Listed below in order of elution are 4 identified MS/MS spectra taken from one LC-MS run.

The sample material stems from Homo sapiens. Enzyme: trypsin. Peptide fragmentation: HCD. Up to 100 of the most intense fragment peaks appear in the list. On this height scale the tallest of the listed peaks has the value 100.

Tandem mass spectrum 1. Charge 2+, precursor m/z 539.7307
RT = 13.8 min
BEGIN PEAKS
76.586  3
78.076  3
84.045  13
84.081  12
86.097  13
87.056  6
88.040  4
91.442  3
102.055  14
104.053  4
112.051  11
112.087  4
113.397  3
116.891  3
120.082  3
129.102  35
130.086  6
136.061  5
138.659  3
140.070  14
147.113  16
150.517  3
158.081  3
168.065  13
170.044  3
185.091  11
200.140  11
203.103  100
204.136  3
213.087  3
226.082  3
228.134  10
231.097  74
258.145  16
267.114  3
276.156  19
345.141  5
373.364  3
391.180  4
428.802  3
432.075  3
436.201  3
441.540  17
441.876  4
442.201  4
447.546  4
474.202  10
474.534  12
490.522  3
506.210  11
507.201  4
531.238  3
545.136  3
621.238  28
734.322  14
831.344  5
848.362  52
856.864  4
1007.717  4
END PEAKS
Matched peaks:
  84.045 E-H2O immonium
  84.081 K-NH3 immonium
  86.097 L/I immonium
  87.056 N immonium
  88.040 D immonium
  102.055 E immonium
  129.102 y1-H2O
  130.086 y1-NH3
  147.113 y1
  200.140 internal-NL-CO
  203.103 a2
  213.087 b2-H2O
  228.134 internal-NL
  231.097 b2
  258.145 y2-H2O
  276.156 y2
  345.141 b3
  391.180 y3
  506.210 y4
  621.238 y5
  734.322 y6
  831.344 y7-NH3
  848.362 y7
Peptide candidates: {"TENLN(+0.98)DDEK": "secure"}

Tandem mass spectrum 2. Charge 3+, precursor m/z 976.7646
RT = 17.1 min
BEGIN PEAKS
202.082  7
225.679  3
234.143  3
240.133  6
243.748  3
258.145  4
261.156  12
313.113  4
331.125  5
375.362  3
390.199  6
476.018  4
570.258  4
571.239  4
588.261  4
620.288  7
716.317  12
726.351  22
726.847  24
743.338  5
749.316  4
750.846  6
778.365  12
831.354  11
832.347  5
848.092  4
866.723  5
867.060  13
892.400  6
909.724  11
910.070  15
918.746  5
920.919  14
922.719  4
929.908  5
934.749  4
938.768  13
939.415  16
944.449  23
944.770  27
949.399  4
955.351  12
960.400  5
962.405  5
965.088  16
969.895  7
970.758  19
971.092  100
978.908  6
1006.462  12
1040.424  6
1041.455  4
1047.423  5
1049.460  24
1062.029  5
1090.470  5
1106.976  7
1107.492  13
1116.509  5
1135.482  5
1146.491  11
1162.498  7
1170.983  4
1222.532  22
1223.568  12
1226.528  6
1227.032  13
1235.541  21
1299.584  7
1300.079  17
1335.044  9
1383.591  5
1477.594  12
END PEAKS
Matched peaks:
  202.082 b2
  240.133 internal-EK-H2O
  258.145 internal-EK
  261.156 y2
  313.113 b3-H2O
  331.125 b3
  390.199 y3
  570.258 b5-H2O
  571.239 b5-NH3
  588.261 b5
  620.288 y5
  716.317 b6
  726.351 y12++
  726.847 y12++ iso1
  831.354 b7
  866.723 y22+++
  867.060 y22+++ iso1
  970.758 precursor-H2O+++
  971.092 precursor-NH3+++
  1006.462 y8
  1047.423 b9
  1049.460 y18++
  1090.470 b19++
  1106.976 y19++
  1146.491 b10
  1162.498 y20-NH3++
  1222.532 y10
  1226.528 y21-H2O++
  1227.032 y21-NH3++
  1235.541 y21++
  1299.584 y22++
  1300.079 y22++ iso1
  1477.594 b13
Peptide candidates: {"NSEKEQDSEVSEDTKSEEKETEENK": "secure"}

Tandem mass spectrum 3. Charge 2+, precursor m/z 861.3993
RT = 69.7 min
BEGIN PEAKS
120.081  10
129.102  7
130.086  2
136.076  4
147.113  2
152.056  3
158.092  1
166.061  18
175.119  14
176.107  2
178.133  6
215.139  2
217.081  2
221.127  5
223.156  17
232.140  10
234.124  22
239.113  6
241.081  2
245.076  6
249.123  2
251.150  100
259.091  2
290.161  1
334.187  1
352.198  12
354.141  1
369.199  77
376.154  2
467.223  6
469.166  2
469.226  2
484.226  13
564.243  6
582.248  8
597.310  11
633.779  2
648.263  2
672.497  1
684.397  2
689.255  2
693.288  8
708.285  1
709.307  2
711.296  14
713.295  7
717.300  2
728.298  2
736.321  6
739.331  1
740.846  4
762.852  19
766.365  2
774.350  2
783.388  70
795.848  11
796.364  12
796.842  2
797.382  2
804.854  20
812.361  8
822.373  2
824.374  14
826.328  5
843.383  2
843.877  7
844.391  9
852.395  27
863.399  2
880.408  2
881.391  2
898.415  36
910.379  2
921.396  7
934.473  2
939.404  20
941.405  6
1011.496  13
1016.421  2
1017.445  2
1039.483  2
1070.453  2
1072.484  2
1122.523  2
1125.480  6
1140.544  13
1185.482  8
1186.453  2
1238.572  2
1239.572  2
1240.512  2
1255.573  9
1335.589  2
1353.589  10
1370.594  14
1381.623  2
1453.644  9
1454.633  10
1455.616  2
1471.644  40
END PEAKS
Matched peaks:
  158.092 y1-NH3
  175.119 y1
  217.081 internal-TD
  223.156 a2
  232.140 y2
  239.113 internal-HT
  245.076 internal-DE
  251.150 b2
  334.187 b3-H2O
  352.198 b3
  354.141 internal-HTD
  369.199 y3
  467.223 b4
  469.166 internal-HTDD
  484.226 y4
  564.243 b5-H2O
  582.248 b5
  597.310 y5
  693.288 b6-H2O
  711.296 b6
  736.321 y12++
  766.365 y6-NH3
  774.350 b13++
  783.388 y6
  795.848 y13-H2O++
  804.854 y13++
  824.374 b7
  852.395 precursor-H2O++
  880.408 y7-H2O
  881.391 y7-NH3
  898.415 y7
  921.396 b8-H2O
  939.404 b8
  1011.496 y8
  1122.523 y9-H2O
  1125.480 b9
  1140.544 y9
  1238.572 b10
  1239.572 b10 iso1
  1255.573 y10
  1335.589 b11-H2O
  1353.589 b11
  1370.594 y11
  1453.644 y12-H2O
  1454.633 y12-NH3
  1471.644 y12
Peptide candidates: {"LHTDDELN(+0.98)WLDHGR": "secure"}

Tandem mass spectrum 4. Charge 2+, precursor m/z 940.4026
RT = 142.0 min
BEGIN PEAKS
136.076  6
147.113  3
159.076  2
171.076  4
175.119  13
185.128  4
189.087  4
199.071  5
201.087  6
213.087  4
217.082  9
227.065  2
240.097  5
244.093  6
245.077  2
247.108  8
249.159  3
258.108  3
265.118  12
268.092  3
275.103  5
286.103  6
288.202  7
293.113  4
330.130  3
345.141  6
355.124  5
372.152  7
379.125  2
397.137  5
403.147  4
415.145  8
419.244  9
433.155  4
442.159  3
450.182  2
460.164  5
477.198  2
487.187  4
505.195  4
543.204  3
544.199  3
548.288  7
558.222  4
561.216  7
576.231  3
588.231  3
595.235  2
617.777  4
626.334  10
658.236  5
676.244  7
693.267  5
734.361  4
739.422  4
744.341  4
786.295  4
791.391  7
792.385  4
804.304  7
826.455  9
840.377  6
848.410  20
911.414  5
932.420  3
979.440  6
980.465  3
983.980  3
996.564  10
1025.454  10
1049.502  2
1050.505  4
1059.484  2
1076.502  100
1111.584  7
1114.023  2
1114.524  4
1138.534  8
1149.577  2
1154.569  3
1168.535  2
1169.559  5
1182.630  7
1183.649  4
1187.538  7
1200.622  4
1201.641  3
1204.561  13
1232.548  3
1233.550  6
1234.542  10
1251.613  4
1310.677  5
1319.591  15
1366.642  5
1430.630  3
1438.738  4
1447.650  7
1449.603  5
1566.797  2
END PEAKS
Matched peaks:
  175.119 y1
  189.087 a2
  199.071 b2-H2O
  217.082 b2
  240.097 internal-EQ-H2O
  244.093 internal-QD
  258.108 internal-EQ
  286.103 b3-H2O
  288.202 y2
  345.141 internal-SEQ
  372.152 internal-QDQ
  415.145 b4-H2O
  419.244 y3
  433.155 b4
  460.164 internal-SEQD
  543.204 b5-H2O
  548.288 y4
  561.216 b5
  658.236 b6-H2O
  676.244 b6
  734.361 y5
  786.295 b7-H2O
  791.391 y6
  804.304 b7
  848.410 y7
  979.440 y8
  1059.484 y9-NH3
  1076.502 y9
  1187.538 y10-NH3
  1204.561 y10
  1319.591 y11
  1430.630 y12-NH3
  1447.650 y12
Peptide candidates: {"N(+0.98)TSEQDQPMGGWEMIR": "secure"}